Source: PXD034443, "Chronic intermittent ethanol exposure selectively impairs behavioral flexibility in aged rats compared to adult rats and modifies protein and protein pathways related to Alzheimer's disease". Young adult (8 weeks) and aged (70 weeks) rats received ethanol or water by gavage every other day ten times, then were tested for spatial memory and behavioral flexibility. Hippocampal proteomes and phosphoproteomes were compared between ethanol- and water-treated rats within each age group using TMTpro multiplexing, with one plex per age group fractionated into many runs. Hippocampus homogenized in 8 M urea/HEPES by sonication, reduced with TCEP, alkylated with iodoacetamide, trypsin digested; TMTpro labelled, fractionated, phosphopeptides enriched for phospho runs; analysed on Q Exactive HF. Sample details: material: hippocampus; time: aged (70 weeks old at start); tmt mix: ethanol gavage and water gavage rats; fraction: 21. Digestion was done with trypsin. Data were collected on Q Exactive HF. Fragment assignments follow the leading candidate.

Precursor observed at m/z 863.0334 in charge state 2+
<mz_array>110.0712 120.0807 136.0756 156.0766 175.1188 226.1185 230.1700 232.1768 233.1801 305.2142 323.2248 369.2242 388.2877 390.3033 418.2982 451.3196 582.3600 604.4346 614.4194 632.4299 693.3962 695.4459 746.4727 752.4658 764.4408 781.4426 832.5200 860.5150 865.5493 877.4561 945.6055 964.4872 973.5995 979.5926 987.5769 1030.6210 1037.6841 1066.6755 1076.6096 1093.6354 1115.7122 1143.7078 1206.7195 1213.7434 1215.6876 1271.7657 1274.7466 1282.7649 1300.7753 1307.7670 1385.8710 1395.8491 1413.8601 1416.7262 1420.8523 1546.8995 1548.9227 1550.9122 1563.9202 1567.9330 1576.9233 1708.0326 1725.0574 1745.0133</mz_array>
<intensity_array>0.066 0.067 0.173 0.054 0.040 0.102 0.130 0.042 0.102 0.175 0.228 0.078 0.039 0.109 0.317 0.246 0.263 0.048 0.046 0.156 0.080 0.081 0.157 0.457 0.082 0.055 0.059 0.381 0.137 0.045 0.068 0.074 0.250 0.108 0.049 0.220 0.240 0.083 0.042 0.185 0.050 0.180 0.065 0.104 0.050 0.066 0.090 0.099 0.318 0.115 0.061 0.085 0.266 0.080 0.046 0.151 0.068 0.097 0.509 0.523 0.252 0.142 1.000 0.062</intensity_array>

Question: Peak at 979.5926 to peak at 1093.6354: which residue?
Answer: The two peaks differ by 114.0428; this matches asparagine (N), residue mass 114.0429.

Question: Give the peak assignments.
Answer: 451.3196 y1; 582.3600 y2; 695.4459 y3; 752.4658 y4; 865.5493 y5; 979.5926 y6; 1093.6354 y7; 1206.7195 y8; 1307.7670 y9; 418.2982 b1; 632.4299 b3; 746.4727 b4; 860.5150 b5; 973.5995 b6; 1030.6210 b7; 1143.7078 b8; 1274.7466 b9; 1076.6096 y7-NH3; 614.4194 b3-H2O; 390.3033 a1; 604.4346 a3; 832.5200 a5; 945.6055 a6; 1115.7122 a8; 1725.0574 precursor; 305.2142 cleaved tag

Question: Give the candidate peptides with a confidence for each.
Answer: (tmtpro)-LTINNIGIMK(tmtpro), probability 0.99

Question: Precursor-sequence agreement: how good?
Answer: Using the theoretical m/z of 863.0331, one obtains an error of +0.4 ppm.

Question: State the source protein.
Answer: Dynamin-1 (Dnm1, P21575), residues 526 to 535.

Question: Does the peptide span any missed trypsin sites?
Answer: There are none.